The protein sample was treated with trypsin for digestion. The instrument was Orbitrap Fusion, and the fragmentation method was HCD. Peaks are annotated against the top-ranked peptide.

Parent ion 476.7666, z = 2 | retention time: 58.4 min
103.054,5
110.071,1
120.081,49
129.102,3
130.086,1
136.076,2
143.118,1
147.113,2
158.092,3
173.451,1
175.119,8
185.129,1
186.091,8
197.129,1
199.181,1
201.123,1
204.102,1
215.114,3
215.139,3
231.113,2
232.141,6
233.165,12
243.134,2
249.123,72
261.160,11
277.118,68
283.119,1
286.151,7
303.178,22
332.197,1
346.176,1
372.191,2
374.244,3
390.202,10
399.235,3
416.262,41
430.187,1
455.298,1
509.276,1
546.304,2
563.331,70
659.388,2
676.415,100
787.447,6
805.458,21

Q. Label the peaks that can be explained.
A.
175.119	y1 +R
232.141	y2 +G
303.178	y3 +A
416.262	y4 +I
563.331	y5 +F
676.415	y6 +L
805.458	y7 +E
277.118	b2 +FE
390.202	b3 +L
158.092	y1-NH3
215.114	y2-NH3
286.151	y3-NH3
399.235	y4-NH3
546.304	y5-NH3
659.388	y6-NH3
787.447	y7-H2O
372.191	b3-H2O
249.123	a2
185.129	internal IA
215.139	internal EL-CO
233.165	internal LF-CO
243.134	internal EL
261.160	internal LF
332.197	internal FIA
374.244	internal LFI
120.081	imm F

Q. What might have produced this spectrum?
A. FELFIAGR, 0.99